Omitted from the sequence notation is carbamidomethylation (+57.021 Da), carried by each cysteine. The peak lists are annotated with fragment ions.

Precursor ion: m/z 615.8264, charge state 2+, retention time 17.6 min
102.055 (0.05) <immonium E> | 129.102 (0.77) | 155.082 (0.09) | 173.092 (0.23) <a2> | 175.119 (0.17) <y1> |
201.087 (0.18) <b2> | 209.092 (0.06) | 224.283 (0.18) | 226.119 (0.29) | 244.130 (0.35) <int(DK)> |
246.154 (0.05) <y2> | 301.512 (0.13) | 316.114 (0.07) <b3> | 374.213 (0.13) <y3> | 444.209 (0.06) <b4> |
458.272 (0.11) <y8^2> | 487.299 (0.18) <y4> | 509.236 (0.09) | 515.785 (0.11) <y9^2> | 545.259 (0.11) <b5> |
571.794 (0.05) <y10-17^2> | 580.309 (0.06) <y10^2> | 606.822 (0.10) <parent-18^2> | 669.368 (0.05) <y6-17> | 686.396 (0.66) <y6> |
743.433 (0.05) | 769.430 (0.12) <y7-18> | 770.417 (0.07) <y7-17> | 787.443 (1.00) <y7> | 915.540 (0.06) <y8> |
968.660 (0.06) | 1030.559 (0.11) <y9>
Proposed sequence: AEDKTAQLQAR
Match probability: 0.99
Modified residues: none
Precursor mass error: +1.5 ppm
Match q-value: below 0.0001
Source protein: PspA/IM30 family protein (OGH68_09520, A0ABY6I4D9)
Position in protein: 170-180
Neutral mass: 1229.638 Da

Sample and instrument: The sample analysed here came from Streptomyces peucetius subsp. caesius. Digestion was done with trypsin. The instrument was Q Exactive HF, and the fragmentation method was HCD.